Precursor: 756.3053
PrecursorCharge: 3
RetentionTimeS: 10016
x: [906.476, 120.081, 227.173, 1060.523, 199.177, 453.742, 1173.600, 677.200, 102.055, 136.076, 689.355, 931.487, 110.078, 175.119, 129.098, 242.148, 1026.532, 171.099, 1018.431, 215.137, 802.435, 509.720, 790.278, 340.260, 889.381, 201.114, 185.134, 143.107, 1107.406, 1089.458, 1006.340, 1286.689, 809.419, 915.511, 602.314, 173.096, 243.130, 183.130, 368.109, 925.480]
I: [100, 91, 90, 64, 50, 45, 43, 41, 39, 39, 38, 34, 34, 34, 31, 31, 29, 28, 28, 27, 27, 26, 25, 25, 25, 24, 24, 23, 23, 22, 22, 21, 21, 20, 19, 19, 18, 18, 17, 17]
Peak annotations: imm E = 102.055; imm F = 120.081; y1 = 175.119; b9++ = 509.720; y5 = 677.200; y6 = 790.278; b8 = 889.381; b9 = 1018.431; b10 = 1089.458; y9 = 1107.406
Interpretation: DMDHPPPVEAATSELC[+45.9877]GFC[+45.9877]R
Certainty: high, 90%
Elemental formula: C93H143N25O31S5; Share of listed intensity explained: 26%; Bond coverage: 7 of 19; Species: Gallus gallus

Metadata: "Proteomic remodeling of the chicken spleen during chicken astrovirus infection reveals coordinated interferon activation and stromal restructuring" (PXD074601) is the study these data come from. This sample is of Gallus gallus origin. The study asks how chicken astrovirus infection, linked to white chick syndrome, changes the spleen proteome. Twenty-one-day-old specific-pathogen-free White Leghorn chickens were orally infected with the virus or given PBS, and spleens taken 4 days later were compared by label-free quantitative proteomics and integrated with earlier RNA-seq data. Recorded for this sample: strain: specific-pathogen-free White Leghorn; material: spleen; time: 4 days post-infection. The digest was prepared with trypsin. Measured on Q Exactive.